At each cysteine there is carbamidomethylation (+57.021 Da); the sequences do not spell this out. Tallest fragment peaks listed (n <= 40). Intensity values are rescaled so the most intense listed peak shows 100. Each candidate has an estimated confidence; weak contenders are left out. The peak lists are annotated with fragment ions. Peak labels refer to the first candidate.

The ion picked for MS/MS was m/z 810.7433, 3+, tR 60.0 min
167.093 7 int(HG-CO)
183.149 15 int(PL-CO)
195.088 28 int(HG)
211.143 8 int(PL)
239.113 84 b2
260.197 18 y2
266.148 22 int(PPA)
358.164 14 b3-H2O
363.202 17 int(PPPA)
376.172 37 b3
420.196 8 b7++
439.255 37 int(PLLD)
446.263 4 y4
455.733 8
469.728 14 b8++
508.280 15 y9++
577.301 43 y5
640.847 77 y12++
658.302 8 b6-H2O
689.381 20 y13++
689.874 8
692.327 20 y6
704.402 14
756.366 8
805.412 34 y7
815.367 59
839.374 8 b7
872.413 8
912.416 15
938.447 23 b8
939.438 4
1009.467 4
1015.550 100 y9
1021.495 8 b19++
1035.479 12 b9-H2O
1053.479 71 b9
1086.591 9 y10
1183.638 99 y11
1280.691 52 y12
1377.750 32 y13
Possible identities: {"THHGKDYVDPPPAPLLDMGELK": "firm"}
Calculated monoisotopic mass: 2429.2049 Da | Intensity explained: 88% | Cleavages seen: 15 of 21 | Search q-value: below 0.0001 | Protein match: Aquaporin PIP2-7 (PIP2-7, P93004) | Protein positions: 11-32 | Organism: Arabidopsis thaliana | Stretches of unproven order: T1-H2, G4-Y7, P14-L15, L21-K22

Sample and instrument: The sample is from Arabidopsis thaliana. The sample: strain: Col-0; material: roots; treatment: naphthyl acetic acid; dose: 5 µM; time: 3 days after treatment (17 days growth); medium: 0.3x Murashige and Skoog, 1% sucrose, liquid; extract: anti-GFP co-immunoprecipitation of crosslinked microsomes. The proteins were cleaved with trypsin. Acquisition instrument: Q Exactive.